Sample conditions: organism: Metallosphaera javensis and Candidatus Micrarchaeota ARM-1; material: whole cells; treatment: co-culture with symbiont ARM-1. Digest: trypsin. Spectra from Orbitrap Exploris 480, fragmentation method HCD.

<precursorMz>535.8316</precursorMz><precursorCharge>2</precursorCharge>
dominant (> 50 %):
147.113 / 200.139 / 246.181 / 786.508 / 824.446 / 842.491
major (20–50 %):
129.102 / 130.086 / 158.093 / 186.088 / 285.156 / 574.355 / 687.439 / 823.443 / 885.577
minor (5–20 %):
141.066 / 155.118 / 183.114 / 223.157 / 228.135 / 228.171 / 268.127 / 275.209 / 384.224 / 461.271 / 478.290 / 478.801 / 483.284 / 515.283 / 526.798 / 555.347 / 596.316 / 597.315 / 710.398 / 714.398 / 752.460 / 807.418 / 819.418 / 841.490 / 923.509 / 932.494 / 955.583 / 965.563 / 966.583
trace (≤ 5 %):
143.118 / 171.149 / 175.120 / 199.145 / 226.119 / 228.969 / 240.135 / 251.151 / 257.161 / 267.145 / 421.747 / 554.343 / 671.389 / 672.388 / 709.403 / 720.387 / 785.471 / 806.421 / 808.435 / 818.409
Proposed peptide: NAVVILGEKK
Match probability: 99%
Lower-ranked matches: none
Modifications: none
Molecular formula: C48H87N13O14
Theoretical neutral mass: 1069.6495 Da
Error: -0.8 ppm
Share of listed intensity explained: 42%
Backbone bonds with an ion: 7 of 9
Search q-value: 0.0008
Observed mass: 1069.649 Da
Order not shown by the fragments: N1-A2, G7-E8
Annotation: 129.102 [y1-H2O]; 130.086 [y1-NH3]; 147.113 [y1]; 158.093 [a2]; 186.088 [b2]; 257.161 [a3]; 267.145 [b3-H2O]; 268.127 [b3-NH3]; 275.209 [y2]; 285.156 [b3]; 384.224 [b4]; 461.271 [y4]; 574.355 [y5]; 687.439 [y6]; 786.508 [y7]; 885.577 [y8]
Probably mixed in: NLGLRPGDVK, charge 2, m/z 534.81; its peaks: 228.135 [b2]; 246.181 [y2]; 515.283 [y5]; 554.343 [b5]; 823.443 [b8]; 841.490 [y8]